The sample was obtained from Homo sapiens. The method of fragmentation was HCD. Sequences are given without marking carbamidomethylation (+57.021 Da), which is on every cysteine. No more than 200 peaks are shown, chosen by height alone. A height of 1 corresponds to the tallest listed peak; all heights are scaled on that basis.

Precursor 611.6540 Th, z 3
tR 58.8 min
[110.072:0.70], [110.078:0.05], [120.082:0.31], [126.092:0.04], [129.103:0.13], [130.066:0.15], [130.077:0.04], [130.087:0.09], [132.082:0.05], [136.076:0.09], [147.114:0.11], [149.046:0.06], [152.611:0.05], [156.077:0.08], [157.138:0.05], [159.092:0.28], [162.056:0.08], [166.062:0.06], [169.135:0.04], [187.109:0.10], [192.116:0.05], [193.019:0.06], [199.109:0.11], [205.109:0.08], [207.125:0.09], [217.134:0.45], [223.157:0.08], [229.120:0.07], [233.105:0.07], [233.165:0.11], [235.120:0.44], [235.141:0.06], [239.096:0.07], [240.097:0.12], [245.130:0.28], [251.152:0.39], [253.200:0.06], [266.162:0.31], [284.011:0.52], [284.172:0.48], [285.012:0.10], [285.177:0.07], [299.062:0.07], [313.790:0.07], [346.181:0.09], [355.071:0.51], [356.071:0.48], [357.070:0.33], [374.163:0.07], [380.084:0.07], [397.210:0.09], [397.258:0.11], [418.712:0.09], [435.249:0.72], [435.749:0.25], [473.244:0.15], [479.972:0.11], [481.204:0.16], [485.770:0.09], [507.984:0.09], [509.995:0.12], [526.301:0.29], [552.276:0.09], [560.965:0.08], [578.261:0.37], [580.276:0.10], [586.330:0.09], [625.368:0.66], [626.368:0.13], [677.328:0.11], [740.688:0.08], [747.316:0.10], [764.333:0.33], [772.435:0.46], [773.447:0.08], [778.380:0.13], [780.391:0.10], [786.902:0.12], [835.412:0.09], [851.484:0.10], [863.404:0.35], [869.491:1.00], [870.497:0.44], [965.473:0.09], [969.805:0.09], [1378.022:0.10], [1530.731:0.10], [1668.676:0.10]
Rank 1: WPHLDDVTPFVELHK
P(correct): 99%
Other contenders: -
Mods: none | Molecular formula: C87H125N21O23 | Monoisotopic mass: 1831.9257 Da | Mass error: +7.9 ppm | Bonds covered: 9 of 14 | Neutral mass: 1831.940 Da
What each peak is: y1 at 147.114, y2 at 284.172, y3 at 397.258, y4 at 526.301, y5 at 625.368, y6 at 772.435, y7 at 869.491, y7²⁺ at 435.249, y8²⁺ at 485.770, b6 at 764.333, b7 at 863.404, y1-H2O at 129.103, y1-NH3 at 130.087, y2-H2O at 266.162, y7-H2O at 851.484, a7 at 835.412, int(TP) at 199.109, int(PH-CO) at 207.125, int(PF-CO) at 217.134, int(HL-CO) at 223.157, int(LD) at 229.120, int(PH) at 235.120, int(PF) at 245.130, int(HL) at 251.152, int(PFVE) at 473.244, int(HLDD) at 481.204, int(PHLDD) at 578.261, int(PHLDDV) at 677.328, imm(H) at 110.072, imm(F) at 120.082, imm(W) at 159.092, y2 13C at 285.177, y7²⁺ 13C at 435.749, y5 13C at 626.368, y7 13C at 870.497